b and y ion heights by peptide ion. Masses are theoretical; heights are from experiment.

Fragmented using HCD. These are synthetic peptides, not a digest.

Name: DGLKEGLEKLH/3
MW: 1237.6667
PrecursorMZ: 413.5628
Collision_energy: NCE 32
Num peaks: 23
156.077 999 y1
173.056 70 b2
263.653 20 y4^2
269.161 260 y2
286.140 20 b3
300.653 10 b6^2
320.195 30 y5^2
348.706 40 y6^2
397.256 150 y3
413.227 100 y7^2
414.235 70 b4
477.274 310 y8^2
526.298 280 y4
533.816 60 y9^2
542.306 20 b10^2
543.277 40 b5
562.327 230 y10^2
600.299 190 b6
639.382 30 y5
696.404 120 y6
713.383 50 b7
825.446 100 y7
953.541 10 y8

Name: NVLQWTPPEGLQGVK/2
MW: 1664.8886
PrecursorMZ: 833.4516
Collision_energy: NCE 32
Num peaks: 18
147.113 110 y1
214.119 320 b2
246.181 20 y2
303.203 30 y3
327.203 180 b3
431.261 40 y4
455.261 60 b4
462.761 60 y9^2
601.367 70 y6
641.341 40 b5
742.388 40 b6
827.462 140 y8
924.515 999 y9
1025.563 290 y10
1065.536 30 b9
1211.642 170 y11
1339.700 20 y12
1452.785 20 y13

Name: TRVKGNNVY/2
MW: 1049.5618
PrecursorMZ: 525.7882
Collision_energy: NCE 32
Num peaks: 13
182.081 328 y1
258.156 285 b2
281.150 200 y2
328.696 300 b6^2
357.224 471 b3
385.717 500 b7^2
435.251 999 b8^2
485.319 385 b4
542.341 71 b5
656.384 442 b6
694.352 43 y6
770.427 685 b7
869.495 128 b8

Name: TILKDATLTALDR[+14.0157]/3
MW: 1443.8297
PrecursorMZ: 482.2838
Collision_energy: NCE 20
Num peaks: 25
189.135 50 y1
209.126 10 y3^2
215.139 380 b2
244.645 90 y4^2
295.169 410 y5^2
304.162 170 y2
328.223 20 b3
351.711 100 y6^2
372.219 60 b7^2
417.246 599 y3
428.761 80 b8^2
479.284 280 b9^2
488.283 799 y4
514.803 30 b10^2
559.314 70 y10^2
589.330 929 y5
615.856 999 y11^2
642.382 130 b6
672.398 20 y12^2
702.414 100 y6
743.430 579 b7
856.514 310 b8
957.562 50 b9
989.526 40 y9
1028.599 30 b10

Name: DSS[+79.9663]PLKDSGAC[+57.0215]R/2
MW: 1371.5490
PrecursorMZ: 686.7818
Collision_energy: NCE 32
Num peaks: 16
175.119 40 y1
203.066 20 b2
335.150 10 y2
370.065 20 b3
397.185 130 y7^2
406.187 20 y3
453.727 60 y8^2
463.208 50 y4
502.253 999 y9^2
550.240 330 y5
585.752 40 y10^2
665.267 450 y6
793.362 420 y7
823.323 20 b7
906.446 90 y8
1003.499 370 y9

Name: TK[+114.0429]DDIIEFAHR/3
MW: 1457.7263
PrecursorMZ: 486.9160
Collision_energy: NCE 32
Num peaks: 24
156.593 30 y2^2
175.119 190 y1
192.111 20 y3^2
265.645 90 y4^2
287.627 10 b4^2
312.178 150 y2
330.167 100 y5^2
344.193 60 b2
383.215 310 y3
386.709 40 y6^2
443.251 10 y7^2
459.220 30 b3
500.764 10 y8^2
530.283 659 y4
558.278 40 y9^2
574.247 180 b4
659.326 999 y5
687.331 539 b5
772.410 200 y6
800.415 100 b6
885.494 20 y7
929.457 50 b7
1000.521 20 y8
1115.548 20 y9

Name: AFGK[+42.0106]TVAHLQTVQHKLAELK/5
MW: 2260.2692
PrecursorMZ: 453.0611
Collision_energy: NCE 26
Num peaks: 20
147.113 180 y1
219.113 250 b2
260.197 370 y2
419.761 60 y7^2
483.790 30 y8^2
515.635 220 y13^3
533.324 50 y9^2
539.314 549 y14^3
572.337 360 y15^3
573.361 160 y5
583.848 140 y10^2
606.019 999 y16^3
647.878 110 y11^2
681.729 190 y18^3
701.456 130 y6
704.420 340 y12^2
772.949 100 y13^2
808.468 190 y14^2
838.515 40 y7
966.573 40 y8

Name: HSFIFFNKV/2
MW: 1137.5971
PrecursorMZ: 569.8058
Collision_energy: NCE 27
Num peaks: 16
118.086 40 y1
225.098 999 b2
246.181 460 y2
360.224 290 y3
372.167 330 b3
485.251 689 b4
507.293 170 y4
511.266 170 b8^2
632.319 909 b5
654.361 310 y5
767.445 170 y6
779.388 769 b6
893.430 889 b7
914.513 619 y7
1001.545 699 y8
1021.525 70 b8